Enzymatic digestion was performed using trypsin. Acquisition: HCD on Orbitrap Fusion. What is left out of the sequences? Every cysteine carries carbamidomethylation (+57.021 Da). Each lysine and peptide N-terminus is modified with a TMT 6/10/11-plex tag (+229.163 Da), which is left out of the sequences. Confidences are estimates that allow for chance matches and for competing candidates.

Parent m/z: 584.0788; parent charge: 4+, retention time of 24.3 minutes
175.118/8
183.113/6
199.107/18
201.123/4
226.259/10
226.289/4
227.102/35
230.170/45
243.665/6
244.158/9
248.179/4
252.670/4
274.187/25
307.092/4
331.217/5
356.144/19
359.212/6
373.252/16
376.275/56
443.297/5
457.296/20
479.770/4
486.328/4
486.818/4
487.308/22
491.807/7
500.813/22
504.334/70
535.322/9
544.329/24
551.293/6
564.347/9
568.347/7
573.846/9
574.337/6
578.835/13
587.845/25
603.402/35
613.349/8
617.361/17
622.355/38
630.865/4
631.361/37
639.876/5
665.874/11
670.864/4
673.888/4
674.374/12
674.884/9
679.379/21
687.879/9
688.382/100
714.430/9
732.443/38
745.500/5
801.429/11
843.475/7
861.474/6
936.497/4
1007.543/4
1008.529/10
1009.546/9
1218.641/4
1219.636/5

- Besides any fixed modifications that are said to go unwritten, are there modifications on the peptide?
  None.

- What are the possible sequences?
  SKAPASSSSNPEEVQK
Chance of being right: 99%

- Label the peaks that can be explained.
  * 376.275 = y1+
* 504.334 = y2+
* 252.670 = y2++
* 603.402 = y3+
* 732.443 = y4+
* 479.770 = y6++
* 745.500 = b3+
* 373.252 = b3++
* 457.296 = b5++
* 500.813 = b6++
* 544.329 = b7++
* 587.845 = b8++
* 631.361 = b9++
* 688.382 = b10++
* 801.429 = b12++
* 487.308 = y2-NH3+
* 244.158 = y2-NH3++
* 714.430 = y4-H2O+
* 843.475 = y5-H2O+
* 491.807 = b6-H2O++
* 535.322 = b7-H2O++
* 578.835 = b8-H2O++
* 622.355 = b9-H2O++
* 679.379 = b10-H2O++
* 199.107 = int. PE-CO
* 227.102 = int. PE
* 356.144 = int. PEE
* 230.170 = whole tag

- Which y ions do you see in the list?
  y1, y2, y3, y4 and y6.

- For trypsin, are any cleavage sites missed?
  After K2; 1 in total.

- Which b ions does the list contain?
  b3, b5, b6, b7, b8, b9, b10 and b12.